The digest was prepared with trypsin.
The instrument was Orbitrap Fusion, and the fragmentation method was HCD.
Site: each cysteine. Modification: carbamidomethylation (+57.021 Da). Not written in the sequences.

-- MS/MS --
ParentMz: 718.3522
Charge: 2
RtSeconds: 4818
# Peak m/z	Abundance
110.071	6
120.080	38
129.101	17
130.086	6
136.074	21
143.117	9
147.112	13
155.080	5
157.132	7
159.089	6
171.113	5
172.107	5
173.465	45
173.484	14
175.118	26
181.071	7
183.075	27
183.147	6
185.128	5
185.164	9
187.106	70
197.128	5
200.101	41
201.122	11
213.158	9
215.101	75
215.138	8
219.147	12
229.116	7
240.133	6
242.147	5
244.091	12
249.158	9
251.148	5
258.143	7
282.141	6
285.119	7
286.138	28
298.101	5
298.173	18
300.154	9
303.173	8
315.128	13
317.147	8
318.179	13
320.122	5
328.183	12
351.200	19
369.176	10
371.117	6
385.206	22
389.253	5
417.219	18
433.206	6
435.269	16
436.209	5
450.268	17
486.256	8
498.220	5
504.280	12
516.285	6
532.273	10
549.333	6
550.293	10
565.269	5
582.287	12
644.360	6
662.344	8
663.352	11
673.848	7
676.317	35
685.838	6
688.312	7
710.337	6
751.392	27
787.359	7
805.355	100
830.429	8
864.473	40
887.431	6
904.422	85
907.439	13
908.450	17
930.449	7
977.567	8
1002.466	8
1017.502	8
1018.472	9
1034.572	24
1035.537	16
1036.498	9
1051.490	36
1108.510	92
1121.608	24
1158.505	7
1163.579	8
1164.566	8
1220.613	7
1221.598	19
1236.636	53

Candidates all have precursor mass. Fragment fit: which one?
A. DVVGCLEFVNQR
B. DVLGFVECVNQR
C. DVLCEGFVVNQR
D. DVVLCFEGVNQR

Best fit: B
Matches (b and y ions) = 7 for A, 14 for B, 8 for C and 6 for D.

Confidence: 99%
Interpreted peaks:
mz,ion
120.080,Imm-F
143.117,int. LG-CO
171.113,int. LG
175.118,y1
185.164,int. VL-CO
187.106,a2
201.122,int. VE-CO
213.158,int. VL
215.101,b2
229.116,int. VE
303.173,y2
318.179,int. LGF
328.183,b3
385.206,b4
417.219,y3
433.206,int. GFVE
504.280,a5
516.285,y4
532.273,b5
676.317,y5
805.355,y6
904.422,y7
1051.490,y8
1108.510,y9
1221.598,y10
Probably co-isolated: AQDSGLLSDVVGFK, charge 2, m/z 718.38; its peaks: y1 147.112, b2 200.101, b3 315.128, y3 351.200, y4 450.268, y5 549.333, y7 751.392, y8 864.473, y11 1121.608, y12 1236.636